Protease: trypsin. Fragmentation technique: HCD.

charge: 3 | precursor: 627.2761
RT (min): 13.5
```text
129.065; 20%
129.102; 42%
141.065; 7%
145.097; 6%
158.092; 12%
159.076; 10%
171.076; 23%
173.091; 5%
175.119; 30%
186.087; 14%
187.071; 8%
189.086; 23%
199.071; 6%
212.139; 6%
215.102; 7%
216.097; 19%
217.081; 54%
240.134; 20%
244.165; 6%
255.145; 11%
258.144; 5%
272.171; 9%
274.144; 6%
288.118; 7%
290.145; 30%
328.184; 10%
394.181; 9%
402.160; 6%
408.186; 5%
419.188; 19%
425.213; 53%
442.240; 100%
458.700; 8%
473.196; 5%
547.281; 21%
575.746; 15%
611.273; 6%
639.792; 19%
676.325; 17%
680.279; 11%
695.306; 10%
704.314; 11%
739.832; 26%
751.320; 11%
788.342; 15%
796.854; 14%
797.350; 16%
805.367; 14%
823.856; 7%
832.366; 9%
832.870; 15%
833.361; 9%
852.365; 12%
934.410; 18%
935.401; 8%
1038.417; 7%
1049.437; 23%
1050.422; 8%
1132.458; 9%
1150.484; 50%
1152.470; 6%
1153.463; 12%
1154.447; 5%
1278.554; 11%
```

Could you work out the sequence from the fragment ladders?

For precursor m/z 627.2761 and charge 3+: neutral mass 1878.806 Da.

y series, C-terminal residue first, counted from water plus a proton (19.018):
y1 175.119: +156.101 = R
y2 290.145: +115.026 = D
y3 419.188: +129.043 = E
y4 547.281: +128.093 = K
y5 676.325: +129.044 = E
y6 805.367: +129.042 = E
y7 934.410: +129.043 = E
y8 1049.437: +115.027 = D
y9 1150.484: +101.047 = T
What remains between the final y ion and the whole peptide (MH+)? 729.33 = a gap that this step does not resolve

b series, N-terminal residue first, counted from a proton (1.007):
b2 217.081: +216.074 = perhaps D + T, or E + S (order unknown)
b3 288.118: +71.037 = A
b4 402.160: +114.042 = N
b5 473.196: +71.036 = A

The complement of y 1150.484 lies 257.14 from b 473.196: perhaps E + K, or R + T (order unknown)

From these steps alone: <gap 216.074>ANA<gap 257.14>TDEEEKEDR.

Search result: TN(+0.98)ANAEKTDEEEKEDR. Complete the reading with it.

TN(+0.98) weighs 216.075, for the gap of 216.074.
EK weighs 257.138, for the gap of 257.14.
The whole peptide comes to 1878.808 Da, against 1878.806 measured.

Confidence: highly likely, 90%
Close rivals: TNAN(+0.98)AEKTDEEEKEDR (less likely, 5%)
Peak identities under the best match:
158.092 → y1-NH3
159.076 → int. N(+0.98)A-CO
175.119 → y1
186.087 → int. AN
187.071 → int. N(+0.98)A
189.086 → a2
199.071 → b2-H2O
217.081 → b2
240.134 → int. EK-H2O
258.144 → int. EK
274.144 → y4^2
288.118 → b3
290.145 → y2
394.181 → y6-H2O^2
402.160 → b4
419.188 → y3
458.700 → y7-H2O^2
473.196 → b5
547.281 → y4
575.746 → y9^2
639.792 → y10^2
676.325 → y5
695.306 → y11-H2O^2
704.314 → y11^2
739.832 → y12^2
788.342 → y6-NH3
796.854 → y13^2
797.350 → y13^2 isotope
805.367 → y6
823.856 → y14-NH3^2
832.366 → y14^2
832.870 → y14^2 isotope
934.410 → y7
1049.437 → y8
1150.484 → y9